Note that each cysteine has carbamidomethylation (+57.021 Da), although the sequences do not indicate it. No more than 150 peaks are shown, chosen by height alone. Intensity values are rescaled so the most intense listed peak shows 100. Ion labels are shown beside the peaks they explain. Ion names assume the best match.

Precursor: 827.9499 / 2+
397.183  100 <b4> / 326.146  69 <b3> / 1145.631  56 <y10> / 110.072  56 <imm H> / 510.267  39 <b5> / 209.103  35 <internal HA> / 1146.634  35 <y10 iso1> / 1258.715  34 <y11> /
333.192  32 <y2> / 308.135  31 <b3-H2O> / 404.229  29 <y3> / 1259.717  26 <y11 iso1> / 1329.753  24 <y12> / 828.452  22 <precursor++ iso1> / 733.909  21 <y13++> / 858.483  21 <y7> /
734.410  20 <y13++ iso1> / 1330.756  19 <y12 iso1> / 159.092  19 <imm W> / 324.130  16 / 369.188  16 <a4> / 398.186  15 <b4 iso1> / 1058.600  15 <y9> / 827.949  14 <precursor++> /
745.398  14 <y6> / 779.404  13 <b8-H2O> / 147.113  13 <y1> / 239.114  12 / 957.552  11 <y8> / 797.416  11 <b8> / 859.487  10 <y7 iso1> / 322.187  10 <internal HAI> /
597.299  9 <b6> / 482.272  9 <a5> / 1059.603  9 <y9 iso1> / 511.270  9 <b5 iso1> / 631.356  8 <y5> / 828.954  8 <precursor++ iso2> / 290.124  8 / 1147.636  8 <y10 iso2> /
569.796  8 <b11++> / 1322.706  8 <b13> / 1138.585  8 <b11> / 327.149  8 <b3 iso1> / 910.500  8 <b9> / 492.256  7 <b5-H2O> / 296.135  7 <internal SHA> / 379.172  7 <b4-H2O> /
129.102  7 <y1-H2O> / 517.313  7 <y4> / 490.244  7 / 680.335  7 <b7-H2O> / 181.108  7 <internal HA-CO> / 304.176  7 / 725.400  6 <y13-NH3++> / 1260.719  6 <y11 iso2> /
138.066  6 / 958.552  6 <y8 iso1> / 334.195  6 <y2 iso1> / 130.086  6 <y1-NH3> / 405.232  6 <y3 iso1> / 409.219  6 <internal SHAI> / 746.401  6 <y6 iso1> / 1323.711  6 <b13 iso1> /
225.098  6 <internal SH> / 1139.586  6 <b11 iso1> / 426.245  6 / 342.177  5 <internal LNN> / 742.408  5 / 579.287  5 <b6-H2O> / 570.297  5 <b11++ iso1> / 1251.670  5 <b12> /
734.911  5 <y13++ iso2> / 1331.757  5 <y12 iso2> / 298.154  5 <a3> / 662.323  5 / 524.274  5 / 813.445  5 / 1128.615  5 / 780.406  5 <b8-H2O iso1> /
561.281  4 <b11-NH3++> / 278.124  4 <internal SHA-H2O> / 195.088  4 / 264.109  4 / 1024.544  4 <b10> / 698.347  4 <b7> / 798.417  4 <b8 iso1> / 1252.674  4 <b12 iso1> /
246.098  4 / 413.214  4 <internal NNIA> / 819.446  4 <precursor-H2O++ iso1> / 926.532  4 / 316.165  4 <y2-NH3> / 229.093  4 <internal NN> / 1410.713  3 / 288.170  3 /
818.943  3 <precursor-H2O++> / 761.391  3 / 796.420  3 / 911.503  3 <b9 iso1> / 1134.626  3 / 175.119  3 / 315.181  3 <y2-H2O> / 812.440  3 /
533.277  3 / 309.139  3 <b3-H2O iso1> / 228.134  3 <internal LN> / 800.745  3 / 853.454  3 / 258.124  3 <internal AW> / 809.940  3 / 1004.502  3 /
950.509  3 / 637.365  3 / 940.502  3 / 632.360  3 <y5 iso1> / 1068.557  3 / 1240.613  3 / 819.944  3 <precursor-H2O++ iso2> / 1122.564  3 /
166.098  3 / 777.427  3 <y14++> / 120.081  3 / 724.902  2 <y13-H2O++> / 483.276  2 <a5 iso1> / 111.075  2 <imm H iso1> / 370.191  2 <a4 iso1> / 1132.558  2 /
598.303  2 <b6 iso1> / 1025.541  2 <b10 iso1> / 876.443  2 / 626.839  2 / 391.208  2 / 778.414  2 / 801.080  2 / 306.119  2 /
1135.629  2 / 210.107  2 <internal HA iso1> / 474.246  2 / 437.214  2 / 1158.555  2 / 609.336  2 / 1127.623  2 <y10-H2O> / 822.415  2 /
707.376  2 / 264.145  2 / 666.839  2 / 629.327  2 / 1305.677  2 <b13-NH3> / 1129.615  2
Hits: {"TSHAISTVLNNIAWK": "near certain, 99%"}
Modified residues: none | Chemical formula: C74H119N21O22 | Cleavages seen: 14 of 14 | Peptide ends: one end was not made by the enzyme | Order not fixed by the main ion series: none

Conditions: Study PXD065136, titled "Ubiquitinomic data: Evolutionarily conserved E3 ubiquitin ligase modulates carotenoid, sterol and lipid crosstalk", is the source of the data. The sample was prepared from Phaffia rhodozyma. Sample conditions: strain: CBS 6938; genotype: wild type; material: cells; time: 12 h culture; extract: K-ε-GG ubiquitin remnant peptide enrichment. The enzyme used for digestion was trypsin. Recorded with HCD fragmentation (instrument: Q Exactive HF-X).